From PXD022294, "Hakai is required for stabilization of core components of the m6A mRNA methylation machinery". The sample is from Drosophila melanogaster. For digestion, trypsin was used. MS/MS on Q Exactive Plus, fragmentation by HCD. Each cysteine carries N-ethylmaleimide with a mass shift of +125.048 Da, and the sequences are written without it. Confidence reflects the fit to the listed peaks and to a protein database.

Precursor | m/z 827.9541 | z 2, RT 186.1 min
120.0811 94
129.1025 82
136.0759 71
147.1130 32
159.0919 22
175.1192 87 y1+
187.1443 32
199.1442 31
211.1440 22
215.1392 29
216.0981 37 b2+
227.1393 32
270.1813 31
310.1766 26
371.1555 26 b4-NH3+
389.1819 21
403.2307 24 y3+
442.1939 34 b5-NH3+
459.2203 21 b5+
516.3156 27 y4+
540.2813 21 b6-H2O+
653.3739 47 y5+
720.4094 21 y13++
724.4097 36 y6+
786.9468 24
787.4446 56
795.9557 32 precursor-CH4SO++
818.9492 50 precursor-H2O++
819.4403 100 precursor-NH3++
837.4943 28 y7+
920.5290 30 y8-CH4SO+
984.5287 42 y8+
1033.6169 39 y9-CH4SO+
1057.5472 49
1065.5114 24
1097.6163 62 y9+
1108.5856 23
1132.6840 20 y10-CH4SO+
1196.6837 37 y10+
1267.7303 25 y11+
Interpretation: QSTAAVIM[Oxidation]LAHLLDR
How sure: very strong, 99%
Modified residues: oxidation on M8 | Chemical formula: C71H123N21O22S | Precursor mass error: +3.9 ppm | Order taken from the database: Q1-S2, T3-A4, L13-D14